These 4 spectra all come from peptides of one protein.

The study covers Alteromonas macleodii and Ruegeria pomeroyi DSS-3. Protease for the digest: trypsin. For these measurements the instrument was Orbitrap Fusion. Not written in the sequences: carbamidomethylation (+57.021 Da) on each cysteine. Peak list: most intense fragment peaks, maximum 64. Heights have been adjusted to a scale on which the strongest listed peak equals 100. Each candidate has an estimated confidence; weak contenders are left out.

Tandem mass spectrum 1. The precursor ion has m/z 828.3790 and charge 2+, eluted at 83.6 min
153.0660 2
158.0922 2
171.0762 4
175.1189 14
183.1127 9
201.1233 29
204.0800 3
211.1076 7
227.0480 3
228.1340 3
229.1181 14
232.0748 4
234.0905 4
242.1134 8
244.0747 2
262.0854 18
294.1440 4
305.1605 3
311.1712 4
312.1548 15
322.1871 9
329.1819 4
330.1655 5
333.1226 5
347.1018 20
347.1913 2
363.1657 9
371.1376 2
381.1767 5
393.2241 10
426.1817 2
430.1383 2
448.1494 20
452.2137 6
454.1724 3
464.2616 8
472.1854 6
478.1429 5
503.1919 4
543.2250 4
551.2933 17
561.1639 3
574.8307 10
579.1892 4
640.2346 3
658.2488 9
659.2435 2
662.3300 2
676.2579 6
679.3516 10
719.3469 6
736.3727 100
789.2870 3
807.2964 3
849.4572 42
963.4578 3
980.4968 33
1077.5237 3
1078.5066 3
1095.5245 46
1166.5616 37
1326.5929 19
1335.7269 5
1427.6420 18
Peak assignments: 175.12 [y1], 322.19 [y2], 393.22 [y3], 464.26 [y4], 551.29 [y5], 679.35 [y6], 736.37 [y7], 849.46 [y8], 980.50 [y9], 1095.52 [y10], 1166.56 [y11], 1326.59 [y12], 1427.64 [y13], 229.12 [b2], 330.17 [b3], 676.26 [b6], 807.30 [b7], 158.09 [y1-NH3], 305.16 [y2-NH3], 662.33 [y6-NH3], 719.35 [y7-NH3], 1077.52 [y10-H2O], 1078.51 [y10-NH3], 211.11 [b2-H2O], 312.15 [b3-H2O], 472.19 [b4-H2O], 543.23 [b5-H2O], 658.25 [b6-H2O], 789.29 [b7-H2O], 201.12 [a2], 204.08 [internal-CA-CO], 232.07 [internal-CA], 234.09 [internal-TC-CO], 244.07 [internal-TC-H2O], 262.09 [internal-TC], 333.12 [internal-TCA], 347.10 [internal-CAD], 448.15 [internal-TCAD], 478.14 [internal-CADM]
Interpretation: EVTCADMIGQSAAFR
How sure: very strong, 99%

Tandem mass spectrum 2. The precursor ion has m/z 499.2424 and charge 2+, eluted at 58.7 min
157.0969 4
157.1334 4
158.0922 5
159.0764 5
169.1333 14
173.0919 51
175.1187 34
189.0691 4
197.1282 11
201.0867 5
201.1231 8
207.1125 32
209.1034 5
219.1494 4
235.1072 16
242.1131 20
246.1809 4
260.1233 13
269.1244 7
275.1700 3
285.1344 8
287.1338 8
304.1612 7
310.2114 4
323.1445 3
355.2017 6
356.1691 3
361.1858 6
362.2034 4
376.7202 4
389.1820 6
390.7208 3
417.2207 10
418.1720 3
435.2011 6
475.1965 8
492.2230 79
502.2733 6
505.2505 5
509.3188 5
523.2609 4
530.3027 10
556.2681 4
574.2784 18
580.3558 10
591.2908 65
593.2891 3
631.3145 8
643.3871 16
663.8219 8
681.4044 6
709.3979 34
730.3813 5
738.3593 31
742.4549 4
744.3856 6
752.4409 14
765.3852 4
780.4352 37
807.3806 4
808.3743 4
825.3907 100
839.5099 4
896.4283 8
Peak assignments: 175.12 [y1], 304.16 [y2], 435.20 [y3], 492.22 [y4], 591.29 [y5], 738.36 [y6], 825.39 [y7], 896.43 [y8], 173.09 [b2], 260.12 [b3], 158.09 [y1-NH3], 287.13 [y2-NH3], 418.17 [y3-NH3], 475.20 [y4-NH3], 807.38 [y7-H2O], 242.11 [b3-H2O], 389.18 [b4-H2O], 157.10 [internal-VG], 159.08 [internal-AS], 189.07 [internal-GM], 207.11 [internal-SF-CO], 235.11 [internal-SF]
Interpretation: TASFVGMER
How sure: very strong, 99%

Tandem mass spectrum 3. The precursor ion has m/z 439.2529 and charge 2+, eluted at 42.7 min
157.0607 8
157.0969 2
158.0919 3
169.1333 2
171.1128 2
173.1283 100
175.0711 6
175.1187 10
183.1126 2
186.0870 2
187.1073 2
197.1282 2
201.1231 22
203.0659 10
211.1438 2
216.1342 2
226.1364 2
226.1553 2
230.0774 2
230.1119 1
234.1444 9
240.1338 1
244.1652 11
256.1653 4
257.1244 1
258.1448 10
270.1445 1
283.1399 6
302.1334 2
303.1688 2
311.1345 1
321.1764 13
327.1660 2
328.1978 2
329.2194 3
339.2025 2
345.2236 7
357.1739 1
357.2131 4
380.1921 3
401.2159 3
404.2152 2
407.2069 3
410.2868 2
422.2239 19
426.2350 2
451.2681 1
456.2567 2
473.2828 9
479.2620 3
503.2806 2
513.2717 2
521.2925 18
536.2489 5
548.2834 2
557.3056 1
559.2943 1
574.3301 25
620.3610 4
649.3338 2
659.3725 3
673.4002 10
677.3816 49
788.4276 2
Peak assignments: 234.14 [y2], 321.18 [y3], 422.22 [y4], 521.29 [y5], 620.36 [y6], 677.38 [y7], 201.12 [b2], 258.14 [b3], 357.21 [b4], 216.13 [y2-H2O], 303.17 [y3-H2O], 404.22 [y4-H2O], 503.28 [y5-H2O], 659.37 [y7-H2O], 183.11 [b2-H2O], 240.13 [b3-H2O], 339.20 [b4-H2O], 173.13 [a2], 329.22 [a4], 157.06 [internal-SS-H2O], 157.10 [internal-GV], 171.11 [internal-LG], 175.07 [internal-SS], 256.17 [internal-GVV]
Interpretation: SLGVVTSSK
How sure: very strong, 99%
Probably mixed in: GGDLEMTR (2+, m/z 439.71): 175.12 [y1], 230.08 [b3], 407.21 [y3], 536.25 [y4], 649.33 [y5]

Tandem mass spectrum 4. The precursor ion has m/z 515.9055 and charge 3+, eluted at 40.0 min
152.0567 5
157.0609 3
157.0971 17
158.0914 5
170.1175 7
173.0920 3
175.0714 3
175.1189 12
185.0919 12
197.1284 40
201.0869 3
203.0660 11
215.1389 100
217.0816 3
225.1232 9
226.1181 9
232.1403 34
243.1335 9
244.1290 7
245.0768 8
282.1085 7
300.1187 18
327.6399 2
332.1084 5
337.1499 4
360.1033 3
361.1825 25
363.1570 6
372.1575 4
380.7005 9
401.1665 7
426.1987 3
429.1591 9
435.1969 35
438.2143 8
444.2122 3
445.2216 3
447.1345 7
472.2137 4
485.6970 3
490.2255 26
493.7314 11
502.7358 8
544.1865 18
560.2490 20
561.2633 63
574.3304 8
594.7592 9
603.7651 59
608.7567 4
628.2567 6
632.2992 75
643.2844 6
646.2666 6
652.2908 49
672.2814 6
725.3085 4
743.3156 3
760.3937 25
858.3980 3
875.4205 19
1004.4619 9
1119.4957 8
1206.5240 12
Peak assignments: 175.12 [y1], 232.14 [y2], 361.18 [y3], 490.23 [y4], 561.26 [y5], 632.30 [y6], 760.39 [y7], 380.70 [y7^2], 875.42 [y8], 438.21 [y8^2], 1004.46 [y9], 502.74 [y9^2], 1119.50 [y10], 560.25 [y10^2], 1206.52 [y11], 603.77 [y11^2], 652.29 [y12^2], 435.20 [y12^3], 243.13 [b2], 158.09 [y1-NH3], 472.21 [y4-H2O], 858.40 [y8-NH3], 493.73 [y9-H2O^2], 594.76 [y11-H2O^2], 643.28 [y12-H2O^2], 225.12 [b2-H2O], 215.14 [a2], 157.10 [internal-PS-CO], 173.09 [internal-AE-CO], 175.07 [internal-SD-CO], 185.09 [internal-PS], 201.09 [internal-AE], 203.07 [internal-SD], 217.08 [internal-DE-CO], 244.13 [internal-DK], 245.08 [internal-DE], 282.11 [internal-PSD-H2O], 300.12 [internal-PSD], 332.11 [internal-SDE], 360.10 [internal-DED], 401.17 [internal-AAEE], 429.16 [internal-PSDE], 444.21 [internal-EDKA], 447.13 [internal-SDED], 544.19 [internal-PSDED], 672.28 [internal-PSDEDK]
Interpretation: ELPSDEDKAAEEGR
How sure: very strong, 99%

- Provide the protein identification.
  Nif-specific regulatory protein (ntrX, Q5LRP0, Ruegeria pomeroyi).

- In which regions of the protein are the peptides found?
  EVTCADMIGQSAAFR (135-149), ELPSDEDKAAEEGR (378-391), TASFVGMER (429-437), SLGVVTSSK (446-454).

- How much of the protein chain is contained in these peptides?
  The sequence coverage is 47 of 470 residues, equal to 10%.